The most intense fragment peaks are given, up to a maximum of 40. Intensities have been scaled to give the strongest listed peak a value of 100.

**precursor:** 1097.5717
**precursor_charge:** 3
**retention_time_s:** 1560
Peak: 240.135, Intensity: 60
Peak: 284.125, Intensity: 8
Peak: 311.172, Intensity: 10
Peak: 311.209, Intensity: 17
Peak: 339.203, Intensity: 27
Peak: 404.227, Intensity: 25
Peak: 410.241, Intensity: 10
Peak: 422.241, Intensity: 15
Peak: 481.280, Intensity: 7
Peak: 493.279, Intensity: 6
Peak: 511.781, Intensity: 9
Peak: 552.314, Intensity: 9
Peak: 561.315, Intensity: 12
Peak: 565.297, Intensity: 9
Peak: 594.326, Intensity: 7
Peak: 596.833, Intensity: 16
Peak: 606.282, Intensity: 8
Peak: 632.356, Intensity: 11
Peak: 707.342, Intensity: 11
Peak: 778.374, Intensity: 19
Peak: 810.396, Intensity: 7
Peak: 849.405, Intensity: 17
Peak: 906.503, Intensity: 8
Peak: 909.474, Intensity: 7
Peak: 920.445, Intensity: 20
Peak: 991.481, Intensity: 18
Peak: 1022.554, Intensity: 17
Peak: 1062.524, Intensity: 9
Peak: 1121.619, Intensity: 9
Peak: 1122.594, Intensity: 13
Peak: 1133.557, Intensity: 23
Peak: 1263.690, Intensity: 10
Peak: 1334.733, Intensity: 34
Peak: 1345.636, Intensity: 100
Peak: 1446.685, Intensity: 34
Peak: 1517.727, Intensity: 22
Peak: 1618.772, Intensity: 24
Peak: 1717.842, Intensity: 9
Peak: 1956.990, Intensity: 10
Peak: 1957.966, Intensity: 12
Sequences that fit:
* VISEKPEPAAVAAAPAAVTATPDAAAAAATSDAARS (confidence 99%)
Theoretical neutral mass: 3289.6790 Da | Error: +4.3 ppm | Explained intensity: 85% | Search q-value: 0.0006 | Protein match: DNA-directed RNA polymerase subunit beta' (rpoC, A0A0K2G9J9) | Order not fixed by the main ion series: V1-A10, P15-A17, P22-D23, S31-D32, A33-S36
Peak annotations: 404.227 (y4), 606.282 (y6), 707.342 (y7), 778.374 (y8), 849.405 (y9), 920.445 (y10), 991.481 (y11), 1062.524 (y12), 1133.557 (y13), 1345.636 (y15), 1446.685 (y16), 1517.727 (y17), 1618.772 (y18), 1717.842 (y19), 1022.554 (b10), 511.781 (b10^2), 1121.619 (b11), 561.315 (b11^2), 596.833 (b12^2), 1263.690 (b13), 632.356 (b13^2), 1334.733 (b14), 552.314 (b11-18^2), 240.135 (internal-PAA), 284.125 (internal-PDA), 311.172 (internal-AAAP), 339.203 (internal-PAAV), 410.241 (internal-PAAVA), 481.280 (internal-PAAVAA), 565.297 (internal-PEPAAV)

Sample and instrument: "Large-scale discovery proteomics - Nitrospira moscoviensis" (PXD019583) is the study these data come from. The material is from Nitrospira moscoviensis. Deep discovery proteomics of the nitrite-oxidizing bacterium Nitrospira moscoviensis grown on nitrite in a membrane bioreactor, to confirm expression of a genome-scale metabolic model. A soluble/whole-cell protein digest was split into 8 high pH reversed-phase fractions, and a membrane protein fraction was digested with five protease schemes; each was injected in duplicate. Sample details: strain: M-1; genome: NZ_CP011801.1; material: cells; medium: NOB mineral salts medium with nitrite; setting: membrane bioreactor, steady state; extract: membrane protein fraction (DDM solubilised). Protease: chymotrypsin. Analysis was carried out on Q Exactive.